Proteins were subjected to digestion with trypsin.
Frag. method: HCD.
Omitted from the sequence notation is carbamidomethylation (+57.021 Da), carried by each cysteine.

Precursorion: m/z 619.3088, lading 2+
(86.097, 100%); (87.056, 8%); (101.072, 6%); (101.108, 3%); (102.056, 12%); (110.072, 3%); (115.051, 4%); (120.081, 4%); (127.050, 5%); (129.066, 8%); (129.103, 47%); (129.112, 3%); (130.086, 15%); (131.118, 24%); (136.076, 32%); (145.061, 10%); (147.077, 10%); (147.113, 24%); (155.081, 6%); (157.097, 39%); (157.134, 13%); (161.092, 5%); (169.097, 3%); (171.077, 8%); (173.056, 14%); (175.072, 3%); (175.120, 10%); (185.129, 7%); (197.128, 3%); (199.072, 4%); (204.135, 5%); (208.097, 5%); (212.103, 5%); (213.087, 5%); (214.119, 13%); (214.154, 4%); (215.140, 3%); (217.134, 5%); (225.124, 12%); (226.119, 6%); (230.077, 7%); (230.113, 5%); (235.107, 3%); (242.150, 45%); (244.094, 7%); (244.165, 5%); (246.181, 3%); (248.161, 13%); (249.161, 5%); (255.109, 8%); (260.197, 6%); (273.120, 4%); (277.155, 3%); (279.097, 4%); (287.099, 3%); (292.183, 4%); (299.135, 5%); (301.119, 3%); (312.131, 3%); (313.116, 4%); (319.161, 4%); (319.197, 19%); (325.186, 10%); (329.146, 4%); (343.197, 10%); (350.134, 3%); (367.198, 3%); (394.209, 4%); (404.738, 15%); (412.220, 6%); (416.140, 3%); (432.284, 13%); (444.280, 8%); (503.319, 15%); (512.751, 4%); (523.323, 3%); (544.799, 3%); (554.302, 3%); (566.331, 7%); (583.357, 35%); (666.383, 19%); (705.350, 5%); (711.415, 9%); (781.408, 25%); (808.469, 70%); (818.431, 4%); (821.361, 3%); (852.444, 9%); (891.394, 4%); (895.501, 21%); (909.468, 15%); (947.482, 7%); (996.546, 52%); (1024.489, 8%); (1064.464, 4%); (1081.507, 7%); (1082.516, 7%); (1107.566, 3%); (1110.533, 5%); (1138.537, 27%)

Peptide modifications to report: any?
Yes, it has deamidation on N4.

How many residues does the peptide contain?
A total of 13 residues.

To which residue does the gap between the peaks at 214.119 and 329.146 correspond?
Peak-to-peak difference 115.027; matches asparagine (N) with deamidation, residue mass 115.027.

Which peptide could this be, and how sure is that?
VGGN[Deamidated]GADYALATK (99%)

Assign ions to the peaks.
Imm-L/I at 86.097, int(GG-CO) at 87.056, int(GA-CO) at 101.072, Imm-K at 101.108, int(GG) at 115.051, int(GA) at 129.066, a2 at 129.103, y1-NH3 at 130.086, Imm-Y at 136.076, int(GN[Deamidated]-CO) at 145.061, y1 at 147.113, b2 at 157.097, int(AL-CO) at 157.134, int(GN[Deamidated]) at 173.056, int(AL) at 185.129, b3 at 214.119, int(GGN[Deamidated]) at 230.077, int(YA) at 235.107, int(N[Deamidated]GA) at 244.094, y2 at 248.161, int(DY) at 279.097, int(GGN[Deamidated]G) at 287.099, y3 at 319.197, b4 at 329.146, int(ADY) at 350.134, y4 at 432.284, y5 at 503.319, y10++ at 512.751, y6 at 666.383, y7 at 781.408, y8 at 852.444, y9 at 909.468, y10 at 1024.489, y11 at 1081.507, y11 isotope at 1082.516, y12 at 1138.537

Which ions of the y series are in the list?
y1, y2, y3, y4, y5, y6, y7, y8, y9, y10, y11 and y12.